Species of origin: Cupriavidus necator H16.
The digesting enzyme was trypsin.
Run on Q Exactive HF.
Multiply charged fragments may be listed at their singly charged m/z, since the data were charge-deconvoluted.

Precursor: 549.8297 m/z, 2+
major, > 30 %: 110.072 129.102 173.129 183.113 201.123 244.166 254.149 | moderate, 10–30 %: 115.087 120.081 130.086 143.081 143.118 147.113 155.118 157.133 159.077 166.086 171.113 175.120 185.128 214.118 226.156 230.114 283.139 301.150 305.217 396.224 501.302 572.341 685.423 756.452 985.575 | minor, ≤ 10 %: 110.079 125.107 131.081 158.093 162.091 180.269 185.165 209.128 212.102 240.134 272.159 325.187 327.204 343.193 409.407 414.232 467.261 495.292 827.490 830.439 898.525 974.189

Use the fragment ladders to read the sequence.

The neutral mass calculated from the precursor m/z 549.8297 and charge 2+ is 1097.645 Da.

The y series is read from the C-terminus and starts from water plus a proton (19.018):
y1 147.113: +128.095 = K
y2 244.166: +97.053 = P
y(n) 501.302: +257.136 = possibly A + W, or E + K, or R + T (order not shown)
y(n) 572.341: +71.039 = A
y(n) 685.423: +113.082 = L/I
y(n) 756.452: +71.029 = A
y(n) 827.490: +71.038 = A
y(n) 898.525: +71.035 = A
y(n) 985.575: +87.050 = S
Beyond the last y ion, up to the whole peptide (MH+): 113.08 = L/I

Reading the b ions from the N-terminus, with a proton (1.007) as the start:
b2 201.123: +200.116 = possibly L/I + S, or T + V (order not shown)
b3 272.159: +71.036 = A
b4 343.193: +71.034 = A
b5 414.232: +71.039 = A

So far the sequence reads LSAAALA<gap 257.136>PK, with masses in place of the unread parts. Each L may be isoleucine.

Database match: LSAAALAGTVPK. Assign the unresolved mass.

257.136 Da is GTV, whose residues add up to 257.138.
Total: 1097.644 Da calculated, 1097.645 Da from the precursor.

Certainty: 99%
Peak labels: 147.11 -> y1; 244.17 -> y2; 501.30 -> y5; 572.34 -> y6; 685.42 -> y7; 756.45 -> y8; 827.49 -> y9; 898.53 -> y10; 985.58 -> y11; 201.12 -> b2; 272.16 -> b3; 343.19 -> b4; 414.23 -> b5; 129.10 -> y1-H2O; 130.09 -> y1-NH3; 226.16 -> y2-H2O; 183.11 -> b2-H2O; 254.15 -> b3-H2O; 325.19 -> b4-H2O; 396.22 -> b5-H2O; 173.13 -> a2; 115.09 -> int(AA-CO); 131.08 -> int(SA-CO); 143.08 -> int(AA); 157.13 -> int(AL-CO); 159.08 -> int(SA); 185.13 -> int(AL); 212.10 -> int(SAA-H2O); 214.12 -> int(AAA); 230.11 -> int(SAA); 301.15 -> int(SAAA); 327.20 -> int(AAAL)